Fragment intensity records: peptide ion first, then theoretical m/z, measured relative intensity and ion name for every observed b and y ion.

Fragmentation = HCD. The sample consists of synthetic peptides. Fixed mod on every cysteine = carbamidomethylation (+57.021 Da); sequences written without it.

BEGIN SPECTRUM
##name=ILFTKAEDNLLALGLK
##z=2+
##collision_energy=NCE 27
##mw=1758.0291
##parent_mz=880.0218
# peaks
147.113 : 10 (y1); 227.175 : 42 (b2); 260.197 : 9 (y2); 317.218 : 36 (y3); 374.244 : 21 (b3);
430.302 : 21 (y4); 475.292 : 24 (b4); 501.340 : 27 (y5); 573.314 : 5 (b10^2); 603.386 : 16 (b5);
614.424 : 11 (y6); 629.856 : 6 (b11^2); 642.880 : 25 (y12^2); 665.374 : 9 (b12^2); 674.424 : 23 (b6);
693.404 : 37 (y13^2); 721.916 : 3 (b13^2); 727.508 : 4 (y7); 750.427 : 5 (b14^2); 766.938 : 87 (y14^2);
803.466 : 11 (b7); 823.480 : 23 (y15^2); 841.551 : 42 (y8); 918.493 : 29 (b8); 956.578 : 19 (y9);
1032.536 : 4 (b9); 1085.620 : 38 (y10); 1145.620 : 7 (b10); 1156.657 : 100 (y11); 1258.704 : 7 (b11);
1284.752 : 27 (y12); 1329.741 : 10 (b12); 1385.800 : 19 (y13); 1442.825 : 7 (b13); 1499.847 : 3 (b14);
1532.868 : 11 (y14); 1612.931 : 3 (b15)
END SPECTRUM

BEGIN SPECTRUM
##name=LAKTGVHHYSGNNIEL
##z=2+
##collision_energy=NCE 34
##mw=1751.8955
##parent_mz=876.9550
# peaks
132.102 : 8 (y1); 185.128 : 15 (b2); 261.145 : 4 (y2); 313.223 : 9 (b3); 414.271 : 17 (b4);
471.293 : 5 (b5); 504.275 : 9 (b9^2); 570.361 : 12 (b6); 633.323 : 28 (b12^2); 659.336 : 7 (y6);
690.344 : 100 (b13^2); 707.420 : 23 (b7); 746.368 : 7 (y7); 746.886 : 28 (b14^2); 811.408 : 9 (b15^2);
844.479 : 19 (b8); 1007.542 : 15 (b9); 1046.490 : 6 (y9); 1094.574 : 7 (b10); 1151.596 : 7 (b11);
1183.549 : 3 (y10); 1265.639 : 10 (b12); 1339.639 : 5 (y12); 1379.682 : 21 (b13); 1440.687 : 5 (y13);
1492.766 : 6 (b14)
END SPECTRUM

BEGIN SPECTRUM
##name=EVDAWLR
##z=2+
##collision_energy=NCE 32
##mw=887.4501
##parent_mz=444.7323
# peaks
175.119 : 36 (y1); 229.118 : 2 (b2); 288.203 : 45 (y2); 474.282 : 65 (y3); 545.319 : 49 (y4);
660.346 : 100 (y5); 759.415 : 4 (y6)
END SPECTRUM

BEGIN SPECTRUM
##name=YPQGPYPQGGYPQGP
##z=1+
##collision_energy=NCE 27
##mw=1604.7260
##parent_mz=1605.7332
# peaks
398.203 : 32 (y4); 543.256 : 10 (b5); 561.267 : 5 (y5); 706.320 : 13 (b6); 900.421 : 75 (y9);
931.431 : 27 (b8); 988.452 : 11 (b9); 1045.474 : 24 (b10); 1160.537 : 12 (y11); 1208.537 : 100 (b11);
1217.559 : 30 (y12); 1345.617 : 7 (y13); 1433.648 : 11 (b13); 1442.670 : 11 (y14); 1490.670 : 10 (b14)
END SPECTRUM

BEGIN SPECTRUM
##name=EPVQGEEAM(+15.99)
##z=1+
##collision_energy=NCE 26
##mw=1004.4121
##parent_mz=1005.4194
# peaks
166.053 : 15 (y1); 237.090 : 20 (y2); 366.133 : 15 (y3); 454.230 : 37 (b4); 495.176 : 17 (y4);
511.251 : 16 (b5); 552.197 : 70 (y5); 640.294 : 26 (b6); 680.256 : 100 (y6); 769.336 : 72 (b7);
779.324 : 24 (y7); 840.373 : 94 (b8); 876.377 : 14 (y8)
END SPECTRUM

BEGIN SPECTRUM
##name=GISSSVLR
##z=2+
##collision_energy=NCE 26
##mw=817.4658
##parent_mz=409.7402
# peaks
171.113 : 13 (b2); 175.119 : 3 (y1); 258.145 : 3 (b3); 288.203 : 2 (y2); 387.271 : 3 (y3);
474.303 : 11 (y4); 561.336 : 15 (y5); 648.367 : 100 (y6)
END SPECTRUM

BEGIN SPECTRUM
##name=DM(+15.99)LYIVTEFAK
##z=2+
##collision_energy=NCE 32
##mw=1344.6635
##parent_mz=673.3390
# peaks
147.113 : 22 (y1); 218.150 : 7 (y2); 263.070 : 100 (b2); 365.218 : 17 (y3); 376.154 : 37 (b3);
494.261 : 7 (y4); 539.217 : 10 (b4); 595.309 : 29 (y5); 652.301 : 4 (b5); 694.377 : 49 (y6);
807.461 : 52 (y7); 970.524 : 68 (y8); 1083.609 : 35 (y9)
END SPECTRUM

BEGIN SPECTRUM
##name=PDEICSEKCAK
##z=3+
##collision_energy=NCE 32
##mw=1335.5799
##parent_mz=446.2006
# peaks
147.113 : 64 (y1); 213.087 : 37 (b2); 218.150 : 13 (y2); 342.130 : 47 (b3); 361.679 : 8 (y6^2);
378.181 : 41 (y3); 441.694 : 58 (y7^2); 455.214 : 27 (b4); 498.236 : 53 (y8^2); 506.276 : 33 (y4);
562.757 : 22 (y9^2); 615.244 : 6 (b5); 620.271 : 100 (y10^2); 635.318 : 17 (y5); 722.350 : 68 (y6);
882.381 : 86 (y7); 995.465 : 17 (y8)
END SPECTRUM

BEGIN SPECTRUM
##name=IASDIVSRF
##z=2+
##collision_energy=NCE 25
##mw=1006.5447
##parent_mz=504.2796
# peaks
166.086 : 15 (y1); 185.128 : 44 (b2); 272.160 : 5 (b3); 387.187 : 10 (b4); 409.219 : 10 (y3);
412.219 : 2 (y7^2); 421.740 : 4 (b8^2); 500.271 : 5 (b5); 508.288 : 32 (y4); 599.340 : 2 (b6);
621.372 : 15 (y5); 736.399 : 13 (y6); 823.431 : 100 (y7); 842.473 : 2 (b8); 894.468 : 32 (y8)
END SPECTRUM

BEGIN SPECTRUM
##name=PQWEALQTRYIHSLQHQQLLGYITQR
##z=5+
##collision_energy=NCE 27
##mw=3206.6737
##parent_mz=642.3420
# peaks
175.119 : 6 (y1); 202.616 : 2 (y3^2); 226.119 : 24 (b2); 259.158 : 6 (y4^2); 303.178 : 4 (y2);
340.690 : 4 (y5^2); 369.201 : 2 (y6^2); 404.225 : 54 (y3); 412.198 : 2 (b3); 425.743 : 3 (y7^2);
508.597 : 4 (b12^3); 517.309 : 40 (y4); 537.607 : 2 (b13^3); 541.241 : 2 (b4); 555.788 : 7 (b9^2);
575.302 : 2 (b14^3); 607.995 : 2 (y15^3); 617.988 : 2 (b15^3); 637.320 : 5 (b10^2); 663.674 : 6 (b16^3);
678.873 : 2 (y11^2); 680.373 : 20 (y5); 693.862 : 5 (b11^2); 706.361 : 20 (b17^3); 737.394 : 100 (y6);
749.047 : 59 (b18^3); 762.391 : 5 (b12^2); 785.761 : 2 (y19^3); 786.742 : 38 (b19^3); 799.444 : 4 (y13^2);
824.436 : 8 (b20^3); 828.447 : 2 (y20^3); 842.960 : 6 (y14^2); 843.443 : 27 (b21^3); 850.478 : 31 (y7);
862.449 : 4 (b14^2); 889.821 : 2 (y22^3); 897.798 : 2 (b22^3); 926.479 : 4 (b15^2); 932.835 : 3 (y23^3);
963.562 : 6 (y8); 995.008 : 4 (b16^2); 1059.037 : 2 (b17^2); 1264.661 : 1 (b21^2)
END SPECTRUM

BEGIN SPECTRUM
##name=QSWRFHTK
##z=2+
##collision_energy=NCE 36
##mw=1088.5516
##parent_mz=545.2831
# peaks
147.113 : 69 (y1); 216.098 : 14 (b2); 248.160 : 100 (y2); 385.219 : 18 (y3); 421.706 : 29 (b6^2);
437.738 : 2 (y6^2); 472.230 : 41 (b7^2); 481.254 : 16 (y7^2); 532.288 : 14 (y4); 558.278 : 33 (b4);
705.347 : 29 (b5); 842.406 : 65 (b6); 874.468 : 41 (y6); 943.453 : 27 (b7); 961.500 : 59 (y7)
END SPECTRUM